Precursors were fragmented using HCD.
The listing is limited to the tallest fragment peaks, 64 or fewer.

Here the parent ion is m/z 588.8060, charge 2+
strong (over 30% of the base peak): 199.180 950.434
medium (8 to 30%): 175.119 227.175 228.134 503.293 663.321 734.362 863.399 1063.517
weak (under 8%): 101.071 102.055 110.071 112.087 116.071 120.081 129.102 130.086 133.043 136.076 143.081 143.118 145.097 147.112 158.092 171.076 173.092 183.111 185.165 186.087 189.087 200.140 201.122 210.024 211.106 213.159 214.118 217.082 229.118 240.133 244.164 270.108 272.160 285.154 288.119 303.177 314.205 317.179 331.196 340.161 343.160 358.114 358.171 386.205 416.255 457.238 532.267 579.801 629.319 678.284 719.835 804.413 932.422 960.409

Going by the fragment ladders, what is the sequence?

For the precursor at m/z 588.8060 in charge state 2+, the neutral mass is 1175.597 Da.

y ladder (C-terminus first), start = water + proton (19.018):
y1 175.119: +156.101 = R
y2 303.177: +128.058 = Q
y3 416.255: +113.078 = L/I
y4 503.293: +87.038 = S
y5 663.321: +160.028 = C(+57.02)
y6 734.362: +71.041 = A
y7 863.399: +129.037 = E
y8 950.434: +87.035 = S
y9 1063.517: +113.083 = L/I
From: last y ion; to: whole peptide (MH+); difference: 113.09 = L/I

b series, N-terminal residue first, counted from a proton (1.007):
b2 227.175: +226.168 = possibly L/I + L/I
b3 314.205: +87.030 = S

The matched peptide reads ILSEAC[Carbamidomethyl]SLQR and has a calculated mass of 1175.597 Da. Caveat: nothing in these steps tells L from I.

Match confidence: near certain
Fragment assignments: immonium Q = 101.071; immonium E = 102.055; immonium R-NH3 = 112.087; immonium C(cam) = 133.043; y1-NH3 = 158.092; y1 = 175.119; int LS-H2O = 183.111; int SE-CO = 189.087; a2 = 199.180; int LS = 201.122; int SE = 217.082; b2 = 227.175; int SEA-H2O = 270.108; int SEA = 288.119; y2 = 303.177; b3 = 314.205; y3 = 416.255; y4 = 503.293; y9(2+) = 532.267; p-H2O(2+) = 579.801; y5 = 663.321; y6 = 734.362; y7 = 863.399; y8-H2O = 932.422; y8 = 950.434; y9 = 1063.517